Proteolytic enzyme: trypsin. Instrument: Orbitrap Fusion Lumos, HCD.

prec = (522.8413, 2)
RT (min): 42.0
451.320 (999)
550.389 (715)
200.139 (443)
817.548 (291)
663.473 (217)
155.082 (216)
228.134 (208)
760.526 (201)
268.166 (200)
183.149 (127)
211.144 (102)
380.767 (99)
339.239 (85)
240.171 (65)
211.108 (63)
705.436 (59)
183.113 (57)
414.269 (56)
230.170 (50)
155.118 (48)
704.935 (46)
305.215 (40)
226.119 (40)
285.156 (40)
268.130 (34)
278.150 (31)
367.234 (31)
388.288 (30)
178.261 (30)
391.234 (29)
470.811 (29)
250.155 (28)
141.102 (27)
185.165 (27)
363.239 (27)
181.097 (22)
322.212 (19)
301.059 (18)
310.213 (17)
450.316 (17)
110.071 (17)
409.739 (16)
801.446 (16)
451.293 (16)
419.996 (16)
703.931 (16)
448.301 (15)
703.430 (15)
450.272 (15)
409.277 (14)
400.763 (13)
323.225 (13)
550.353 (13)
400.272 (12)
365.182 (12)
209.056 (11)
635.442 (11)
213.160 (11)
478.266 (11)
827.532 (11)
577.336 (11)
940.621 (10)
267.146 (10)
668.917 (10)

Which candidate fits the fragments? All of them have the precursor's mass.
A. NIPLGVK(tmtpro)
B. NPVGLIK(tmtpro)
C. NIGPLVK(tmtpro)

Answer: C

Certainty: confident
Peak labels:
451.32,y1
550.39,y2
663.47,y3
760.53,y4
380.77,y4^2+
817.55,y5
409.28,y5^2+
228.13,b2
285.16,b3
400.76,y5-NH3^2+
211.11,b2-NH3
267.15,b3-H2O
268.13,b3-NH3
365.18,b4-NH3
478.27,b5-NH3
577.34,b6-NH3
200.14,a2
155.08,internal GP
183.15,internal PL-CO
185.17,internal LV-CO
211.14,internal PL
213.16,internal LV
268.17,internal IGP
310.21,internal PLV
367.23,internal GPLV
305.22,tag ion